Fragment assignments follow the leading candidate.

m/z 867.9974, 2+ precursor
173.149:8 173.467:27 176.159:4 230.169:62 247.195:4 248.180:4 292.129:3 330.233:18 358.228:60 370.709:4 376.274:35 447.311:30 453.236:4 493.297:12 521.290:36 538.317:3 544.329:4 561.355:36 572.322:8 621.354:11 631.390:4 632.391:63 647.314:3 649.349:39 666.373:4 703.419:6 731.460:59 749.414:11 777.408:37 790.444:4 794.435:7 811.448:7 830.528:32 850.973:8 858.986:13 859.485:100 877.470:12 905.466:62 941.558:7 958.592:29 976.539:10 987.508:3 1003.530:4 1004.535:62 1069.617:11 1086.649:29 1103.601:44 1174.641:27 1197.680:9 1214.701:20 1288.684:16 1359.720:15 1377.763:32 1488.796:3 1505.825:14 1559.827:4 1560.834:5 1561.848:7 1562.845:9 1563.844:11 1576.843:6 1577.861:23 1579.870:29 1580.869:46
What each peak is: y1 376.274 | y2 447.311 | y3 561.355 | y4 632.391 | y5 731.460 | y6 830.528 | y7 958.592 | y8 1086.649 | y9 1214.701 | y10 1377.763 | b1 358.228 | b2 521.290 | b3 649.349 | b4 777.408 | b5 905.466 | b6 1004.535 | b7 1103.601 | b8 1174.641 | b9 1288.684 | b10 1359.720 | y3-NH3 544.329 | y7-NH3 941.558 | y8-NH3 1069.617 | y9-NH3 1197.680 | b6-NH3 987.508 | a1 330.233 | a2 493.297 | a3 621.354 | a4 749.414 | a5 877.470 | a6 976.539 | precursor-H2O++ 858.986 | precursor-NH3++ 859.485 | internal YQ 292.129 | whole tag 230.169
Proposed sequence: [TMT6plex]-QYQQQVVANAK[TMT6plex]
How sure: confident, 99%
Molecular formula: C71[13C]8H129N19[15N]2O22
Calculated mass: 1733.9830 Da
Mass error: -1.6 ppm
Matched intensity: 80%
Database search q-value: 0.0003
Protein: Serine hydroxymethyltransferase (CTHT_0016310, G0S282)
Precursor neutral mass: 1733.980 Da

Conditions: The sample material stems from Thermochaetoides thermophila. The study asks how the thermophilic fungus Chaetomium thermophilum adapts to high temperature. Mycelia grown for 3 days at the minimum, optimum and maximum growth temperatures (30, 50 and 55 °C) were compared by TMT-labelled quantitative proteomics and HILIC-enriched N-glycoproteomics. Recorded for this sample: strain: CGMCC 3.17990; material: mycelium; medium: CCM medium; time: 3 days growth; temperature: 30, 50 and 55 °C mixed in one TMT set; fraction: 11. Cleavage enzyme: trypsin. Which instrument and fragmentation? Q Exactive Plus and HCD.